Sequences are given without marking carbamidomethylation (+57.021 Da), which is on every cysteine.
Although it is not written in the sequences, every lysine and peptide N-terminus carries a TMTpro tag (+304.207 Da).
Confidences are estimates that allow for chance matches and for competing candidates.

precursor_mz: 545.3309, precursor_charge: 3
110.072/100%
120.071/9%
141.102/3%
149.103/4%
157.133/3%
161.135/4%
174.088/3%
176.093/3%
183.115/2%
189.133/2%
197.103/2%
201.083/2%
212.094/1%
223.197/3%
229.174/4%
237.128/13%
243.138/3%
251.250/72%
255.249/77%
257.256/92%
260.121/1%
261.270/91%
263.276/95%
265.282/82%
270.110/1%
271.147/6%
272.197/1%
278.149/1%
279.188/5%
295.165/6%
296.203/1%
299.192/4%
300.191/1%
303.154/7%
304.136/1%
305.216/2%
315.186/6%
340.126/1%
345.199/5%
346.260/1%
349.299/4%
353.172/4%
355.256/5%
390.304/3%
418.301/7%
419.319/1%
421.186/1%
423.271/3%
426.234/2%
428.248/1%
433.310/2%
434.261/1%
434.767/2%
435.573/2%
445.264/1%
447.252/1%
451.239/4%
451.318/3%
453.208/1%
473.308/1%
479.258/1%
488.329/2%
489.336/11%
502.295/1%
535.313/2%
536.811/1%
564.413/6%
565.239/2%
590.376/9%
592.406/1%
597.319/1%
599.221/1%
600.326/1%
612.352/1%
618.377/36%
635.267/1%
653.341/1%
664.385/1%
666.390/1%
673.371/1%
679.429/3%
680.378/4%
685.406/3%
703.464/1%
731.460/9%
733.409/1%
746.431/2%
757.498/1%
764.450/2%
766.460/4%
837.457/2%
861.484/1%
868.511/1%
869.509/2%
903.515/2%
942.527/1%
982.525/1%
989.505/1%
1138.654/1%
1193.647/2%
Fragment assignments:
ion	m/z
y1 +K	451.318
y2 +L	564.413
y3 +D	679.429
y4 +S	766.460
y5 +H	903.515
b1 +L	418.301
b2 +A	489.336
b3 +E	618.377
b4 +L	731.460
b5 +H	868.511
b5(2+)	434.767
y1-H2O	433.310
y8-NH3(2+)	600.326
a1	390.304
a3	590.376
a4	703.464
int. HSD	340.126
int. LHSD	453.208
Imm-H	110.072
cleaved tag	305.216
Best hit: LAELHSDLK
Certainty: 0.99
Formula: C61[13C]14H126N14[15N]4O21
Calculated monoisotopic mass: 1632.9696 Da
Mass error: +0.8 ppm
Backbone bonds with an ion: 8 of 8
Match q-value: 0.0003
Order taken from the database: none

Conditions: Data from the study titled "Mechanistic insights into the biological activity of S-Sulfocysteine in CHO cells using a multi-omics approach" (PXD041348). Sampled organism(s): Cricetulus griseus. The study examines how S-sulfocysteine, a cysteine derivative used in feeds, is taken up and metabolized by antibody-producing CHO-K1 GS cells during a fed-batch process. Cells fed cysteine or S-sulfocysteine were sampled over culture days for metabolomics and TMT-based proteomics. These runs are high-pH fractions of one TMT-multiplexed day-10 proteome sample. Conditions of this sample: run type: fraction series; strain: CHO-K1 GS; material: cells; extract: tryptic peptides, high pH reversed-phase fraction; fraction: fraction 2. The peptides result from digestion with trypsin. These spectra were measured on timsTOF Pro.